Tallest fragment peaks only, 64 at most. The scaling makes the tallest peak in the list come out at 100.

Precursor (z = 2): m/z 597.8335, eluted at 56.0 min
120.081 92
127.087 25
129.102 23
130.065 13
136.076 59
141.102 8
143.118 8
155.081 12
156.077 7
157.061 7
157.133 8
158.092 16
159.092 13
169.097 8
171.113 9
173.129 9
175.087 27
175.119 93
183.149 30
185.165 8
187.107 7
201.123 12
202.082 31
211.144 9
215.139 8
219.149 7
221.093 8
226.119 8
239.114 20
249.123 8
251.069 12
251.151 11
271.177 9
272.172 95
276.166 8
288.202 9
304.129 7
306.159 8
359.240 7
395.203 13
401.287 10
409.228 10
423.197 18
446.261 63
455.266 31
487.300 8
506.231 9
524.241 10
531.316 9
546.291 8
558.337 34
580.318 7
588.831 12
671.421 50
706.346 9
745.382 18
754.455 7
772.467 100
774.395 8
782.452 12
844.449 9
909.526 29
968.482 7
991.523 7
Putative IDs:
  DGLHTLAQALR (prob. 99%)
PTMs: none
Monoisotopic mass: 1193.6517 Da
Matched intensity: 46%
Backbone bonds with an ion: 8 of 10
Species: Salpingoeca rosetta
Order taken from the database: D1-L3
Peaks accounted for: int(GL-CO) (143.118); y1-NH3 (158.092); int(GL) (171.113); y1 (175.119); int(TL) (215.139); int(HT) (239.114); int(LH) (251.151); y2-NH3 (271.177); y2 (288.202); y3 (359.240); a4 (395.203); b4 (423.197); y8-H2O 2+ (446.261); y8 2+ (455.266); y4 (487.300); b5-H2O (506.231); b5 (524.241); y10-H2O 2+ (531.316); y5 (558.337); precursor-H2O 2+ (588.831); y6 (671.421); y7-H2O (754.455); y7 (772.467); y8 (909.526)

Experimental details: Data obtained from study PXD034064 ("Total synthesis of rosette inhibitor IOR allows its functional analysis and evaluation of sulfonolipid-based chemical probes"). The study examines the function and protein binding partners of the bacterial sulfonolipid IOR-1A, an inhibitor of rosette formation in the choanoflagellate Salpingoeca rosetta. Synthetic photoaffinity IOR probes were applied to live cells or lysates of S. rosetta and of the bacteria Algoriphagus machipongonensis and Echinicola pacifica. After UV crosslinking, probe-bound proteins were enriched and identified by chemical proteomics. The sample was digested using trypsin.